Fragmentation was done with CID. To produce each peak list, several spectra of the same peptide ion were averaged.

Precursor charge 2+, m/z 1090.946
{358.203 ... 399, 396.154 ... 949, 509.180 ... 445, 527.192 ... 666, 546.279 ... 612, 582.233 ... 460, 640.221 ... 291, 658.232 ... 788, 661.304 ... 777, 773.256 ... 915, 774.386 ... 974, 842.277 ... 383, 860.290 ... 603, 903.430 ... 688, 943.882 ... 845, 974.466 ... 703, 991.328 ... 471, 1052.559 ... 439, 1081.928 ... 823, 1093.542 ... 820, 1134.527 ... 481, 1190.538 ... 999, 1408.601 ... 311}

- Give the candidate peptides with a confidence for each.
  YMTMMDSMTDAELDSTNPK (0.99)

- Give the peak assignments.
  358.203 = y3; 396.154 = b3; 509.180 = b4-H2O; 527.192 = b4; 546.279 = y5; 640.221 = b5-H2O; 658.232 = b5; 661.304 = y6; 773.256 = b6; 774.386 = y7; 842.277 = b7-H2O; 860.290 = b7; 903.430 = y8; 943.882 = y17^2+; 974.466 = y9; 991.328 = b8; 1081.928 = prec-H2O^2+; 1190.538 = y11; 1408.601 = y13

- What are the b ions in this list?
  b3, b4, b5, b6, b7 and b8.

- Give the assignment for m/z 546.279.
  The ion y5 gives the peak at m/z 546.279; it corresponds to the last 5 residues (STNPK), charge 1+.

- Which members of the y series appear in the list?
  y3, y5, y6, y7, y8, y9, y11, y13 and y17.